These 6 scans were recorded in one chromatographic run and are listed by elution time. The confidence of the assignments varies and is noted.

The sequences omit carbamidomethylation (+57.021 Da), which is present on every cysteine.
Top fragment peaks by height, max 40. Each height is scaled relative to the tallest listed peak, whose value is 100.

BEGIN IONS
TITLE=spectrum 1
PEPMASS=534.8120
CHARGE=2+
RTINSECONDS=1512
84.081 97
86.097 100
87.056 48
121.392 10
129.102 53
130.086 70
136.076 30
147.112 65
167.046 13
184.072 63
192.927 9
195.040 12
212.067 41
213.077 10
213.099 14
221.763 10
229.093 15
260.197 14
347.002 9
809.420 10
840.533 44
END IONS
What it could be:
  NNPDRIVLK (tentative, 45%)
  NNPDRLVLK (tentative, 45%)
Leucine and isoleucine cannot be told apart here.
Annotation, taking the likeliest candidate:
mz,ion
147.112,y1
260.197,y2
840.533,y7
229.093,b2
809.420,b7
129.102,y1-H2O
130.086,y1-NH3
212.067,b2-NH3
87.056,a1
84.081,imm. K-NH3
86.097,imm. L/I

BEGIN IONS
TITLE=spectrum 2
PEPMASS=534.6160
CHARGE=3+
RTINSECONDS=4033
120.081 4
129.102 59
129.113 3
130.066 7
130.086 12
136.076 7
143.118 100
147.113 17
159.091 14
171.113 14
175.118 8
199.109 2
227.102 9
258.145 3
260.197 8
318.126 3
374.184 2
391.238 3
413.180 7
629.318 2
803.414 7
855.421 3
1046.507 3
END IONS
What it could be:
  GISGLKNEPEWMLK (firm, 99%)
Molecular formula: C72H116N18O21S
Mass error: -1.3 ppm
Annotation:
mz,ion
147.113,y1
260.197,y2
391.238,y3
803.414,y6
1046.507,y8
171.113,b2
258.145,b3
129.102,y1-H2O
130.086,y1-NH3
143.118,a2
199.109,int(EP-CO)
227.102,int(EP)
318.126,int(WM)
413.180,int(PEW)
159.091,imm. W

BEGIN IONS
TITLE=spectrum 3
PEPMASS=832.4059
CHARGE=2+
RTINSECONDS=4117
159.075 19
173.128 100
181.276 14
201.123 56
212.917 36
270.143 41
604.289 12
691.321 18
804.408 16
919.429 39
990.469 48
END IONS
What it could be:
  SLSATDVADLSGDDAVK (good, 90%)
Molecular formula: C68H114N18O30
Mass error: +1.5 ppm
Annotation:
mz,ion
604.289,y6
691.321,y7
804.408,y8
919.429,y9
990.469,y10
201.123,b2
270.143,b3-H2O
173.128,a2
159.075,int(SA)

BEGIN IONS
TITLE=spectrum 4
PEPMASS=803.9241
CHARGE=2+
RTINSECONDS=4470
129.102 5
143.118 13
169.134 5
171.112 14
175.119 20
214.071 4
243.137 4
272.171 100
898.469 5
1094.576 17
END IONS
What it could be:
  GGVGLEPVALTPEDPR (good, 90%)
Molecular formula: C70H115N19O24
Mass error: -1.6 ppm
Annotation:
mz,ion
175.119,y1
272.171,y2
898.469,y8
1094.576,y10
143.118,int(GL-CO)
171.112,int(GL)

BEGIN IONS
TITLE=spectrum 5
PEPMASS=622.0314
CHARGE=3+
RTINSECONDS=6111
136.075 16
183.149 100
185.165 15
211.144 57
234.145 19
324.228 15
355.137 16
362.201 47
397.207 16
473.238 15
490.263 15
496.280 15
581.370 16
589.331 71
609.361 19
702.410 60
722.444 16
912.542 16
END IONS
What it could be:
  LPIGEVITEPLLVQGASK (firm, 99%)
Molecular formula: C85H146N20O26
Mass error: +0.4 ppm
Annotation:
mz,ion
234.145,y2
362.201,y4
490.263,y5
589.331,y6
702.410,y7
912.542,y9
211.144,b2
324.228,b3
609.361,b6
722.444,b7
473.238,y5-NH3
183.149,a2
581.370,a6
397.207,int(PIGE)
496.280,int(PIGEV)

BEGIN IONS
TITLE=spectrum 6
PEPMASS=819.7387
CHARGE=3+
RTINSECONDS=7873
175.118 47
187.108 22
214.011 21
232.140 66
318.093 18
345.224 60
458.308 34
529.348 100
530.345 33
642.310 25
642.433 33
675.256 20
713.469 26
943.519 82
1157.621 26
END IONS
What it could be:
  GVAGEDLVSDDELDVDDAIALLGR (good, 90%)
Molecular formula: C103H169N27O42
Mass error: +1.0 ppm
Annotation:
mz,ion
175.118,y1
232.140,y2
345.224,y3
458.308,y4
529.348,y5
642.433,y6
713.469,y7
943.519,y9
1157.621,y11
642.310,b7
187.108,int(VS)
318.093,int(SDD)

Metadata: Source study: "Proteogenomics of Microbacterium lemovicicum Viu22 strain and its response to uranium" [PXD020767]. The biological source of the sample is Microbacterium sp. LEw-1055. Protease: trypsin. Instrument for these spectra: Q Exactive HF.